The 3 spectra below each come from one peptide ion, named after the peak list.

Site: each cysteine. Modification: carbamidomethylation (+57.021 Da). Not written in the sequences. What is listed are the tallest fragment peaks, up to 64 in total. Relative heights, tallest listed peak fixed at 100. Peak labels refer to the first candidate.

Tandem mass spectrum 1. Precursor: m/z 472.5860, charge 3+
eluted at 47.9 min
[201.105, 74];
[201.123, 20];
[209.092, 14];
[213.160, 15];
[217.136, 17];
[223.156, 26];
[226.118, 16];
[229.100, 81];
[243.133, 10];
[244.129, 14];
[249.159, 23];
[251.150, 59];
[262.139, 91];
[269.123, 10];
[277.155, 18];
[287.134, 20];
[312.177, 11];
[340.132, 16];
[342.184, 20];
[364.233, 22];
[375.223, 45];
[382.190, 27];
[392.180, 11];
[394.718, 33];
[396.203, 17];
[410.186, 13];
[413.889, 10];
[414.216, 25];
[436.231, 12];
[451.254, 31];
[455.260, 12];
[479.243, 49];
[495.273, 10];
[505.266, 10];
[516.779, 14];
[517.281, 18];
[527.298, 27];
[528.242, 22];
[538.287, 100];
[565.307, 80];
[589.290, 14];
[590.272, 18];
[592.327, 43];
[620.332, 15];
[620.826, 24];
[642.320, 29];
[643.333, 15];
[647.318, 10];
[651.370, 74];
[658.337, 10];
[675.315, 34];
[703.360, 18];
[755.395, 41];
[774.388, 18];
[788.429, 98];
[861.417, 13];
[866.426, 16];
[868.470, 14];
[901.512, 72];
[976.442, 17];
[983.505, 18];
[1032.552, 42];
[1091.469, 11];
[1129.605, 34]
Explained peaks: 262.139 (y2 +DK) | 375.223 (y3 +L) | 538.287 (y4 +Y) | 651.370 (y5 +I) | 788.429 (y6 +H) | 394.718 (y6 2+) | 901.512 (y7 +I) | 1032.552 (y8 +M) | 516.779 (y8 2+) | 1129.605 (y9 +P) | 565.307 (y9 2+) | 287.134 (b3 +TGQ) | 244.129 (y2-H2O) | 620.332 (y10-H2O 2+) | 620.826 (y10-NH3 2+) | 269.123 (b3-H2O) | 201.105 (int PM-CO) | 223.156 (int IH-CO) | 226.118 (int QP) | 229.100 (int PM) | 249.159 (int IY-CO) | 251.150 (int IH) | 277.155 (int IY) | 342.184 (int PMI) | 364.233 (int IHI) | 382.190 (int MIH) | 392.180 (int YLD) | 414.216 (int HIY) | 479.243 (int PMIH) | 495.273 (int MIHI) | 505.266 (int IYLD) | 527.298 (int IHIY) | 592.327 (int PMIHI) | 517.281 (y8 2+ iso1)
Proposed sequence: TGQPMIHIYLDK, secure
Modified residues: none
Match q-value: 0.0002
Taxon: Homo sapiens
Measured neutral mass: 1414.736 Da

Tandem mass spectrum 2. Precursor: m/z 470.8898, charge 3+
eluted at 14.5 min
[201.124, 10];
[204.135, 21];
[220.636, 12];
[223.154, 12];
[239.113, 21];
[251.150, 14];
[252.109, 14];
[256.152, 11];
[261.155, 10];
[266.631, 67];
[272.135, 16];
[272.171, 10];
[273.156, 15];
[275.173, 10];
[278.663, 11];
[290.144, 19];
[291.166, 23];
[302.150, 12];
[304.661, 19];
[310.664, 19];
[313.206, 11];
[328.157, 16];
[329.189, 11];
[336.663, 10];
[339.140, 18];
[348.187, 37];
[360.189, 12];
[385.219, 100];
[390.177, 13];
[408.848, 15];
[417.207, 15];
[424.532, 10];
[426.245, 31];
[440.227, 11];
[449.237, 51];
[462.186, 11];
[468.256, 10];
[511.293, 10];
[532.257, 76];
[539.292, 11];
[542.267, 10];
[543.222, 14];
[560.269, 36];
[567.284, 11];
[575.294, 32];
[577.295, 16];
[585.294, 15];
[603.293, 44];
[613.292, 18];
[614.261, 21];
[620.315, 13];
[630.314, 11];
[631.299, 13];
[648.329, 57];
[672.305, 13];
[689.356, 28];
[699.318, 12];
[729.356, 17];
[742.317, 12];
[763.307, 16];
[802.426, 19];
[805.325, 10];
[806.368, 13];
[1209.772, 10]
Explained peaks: 204.135 (y2 +GK) | 291.166 (y3 +S) | 348.187 (y4 +G) | 449.237 (y5 +T) | 577.295 (y6 +Q) | 648.329 (y7 +A) | 272.135 (b2 +RD) | 385.219 (b3 +L) | 532.257 (b4 +M(ox)) | 266.631 (b4 2+) | 603.293 (b5 +A) | 302.150 (b5 2+) | 273.156 (y3-H2O) | 560.269 (y6-NH3) | 630.314 (y7-H2O) | 631.299 (y7-NH3) | 468.256 (b4-CH4SO) | 539.292 (b5-CH4SO) | 575.294 (a5)
Proposed sequence: RDLM(ox)ACAQTGSGK, secure
Modified residues: oxidation on M4
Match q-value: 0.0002
Measured neutral mass: 1409.648 Da

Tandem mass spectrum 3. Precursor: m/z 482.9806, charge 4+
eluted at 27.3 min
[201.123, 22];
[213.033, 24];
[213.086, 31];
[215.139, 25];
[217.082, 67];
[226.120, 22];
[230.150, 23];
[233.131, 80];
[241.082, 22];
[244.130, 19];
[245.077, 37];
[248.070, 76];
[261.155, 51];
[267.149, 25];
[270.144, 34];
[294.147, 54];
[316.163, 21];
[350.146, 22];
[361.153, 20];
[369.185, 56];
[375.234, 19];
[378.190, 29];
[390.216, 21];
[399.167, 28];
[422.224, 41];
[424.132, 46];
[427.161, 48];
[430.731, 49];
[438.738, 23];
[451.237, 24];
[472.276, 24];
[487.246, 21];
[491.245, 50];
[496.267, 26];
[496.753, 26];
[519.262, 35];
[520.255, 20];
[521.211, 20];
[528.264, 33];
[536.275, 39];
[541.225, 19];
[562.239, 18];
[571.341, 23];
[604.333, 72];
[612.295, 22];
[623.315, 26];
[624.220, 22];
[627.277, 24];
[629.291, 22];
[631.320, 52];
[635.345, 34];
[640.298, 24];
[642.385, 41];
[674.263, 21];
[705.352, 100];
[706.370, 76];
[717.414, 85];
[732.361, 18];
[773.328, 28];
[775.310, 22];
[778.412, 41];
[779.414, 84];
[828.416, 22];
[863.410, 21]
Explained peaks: 294.147 (y2 +M(ox)K) | 536.275 (y4 +LE) | 635.345 (y5 +V) | 422.224 (y7 2+ +HA) | 528.264 (y9 2+ +PD) | 217.082 (b2 +TD) | 775.310 (b7) | 230.150 (y2-CH4SO) | 472.276 (y4-CH4SO) | 571.341 (y5-CH4SO) | 642.385 (y6-CH4SO) | 496.267 (y9-CH4SO 2+) | 519.262 (y9-H2O 2+)
Proposed sequence: TDEEGKDVPDHAVLEM(ox)K, secure
Modified residues: oxidation on M16
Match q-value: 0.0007
Taxon: Homo sapiens
Measured neutral mass: 1927.893 Da

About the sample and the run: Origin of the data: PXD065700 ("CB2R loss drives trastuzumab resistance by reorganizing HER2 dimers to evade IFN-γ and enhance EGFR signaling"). The sample derives from Homo sapiens. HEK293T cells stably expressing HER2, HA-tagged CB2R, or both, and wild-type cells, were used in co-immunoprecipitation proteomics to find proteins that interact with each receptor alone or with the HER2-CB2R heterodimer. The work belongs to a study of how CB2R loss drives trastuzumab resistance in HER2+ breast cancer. Proteins were cut into peptides with trypsin. Instrument and fragmentation method: Q Exactive, HCD.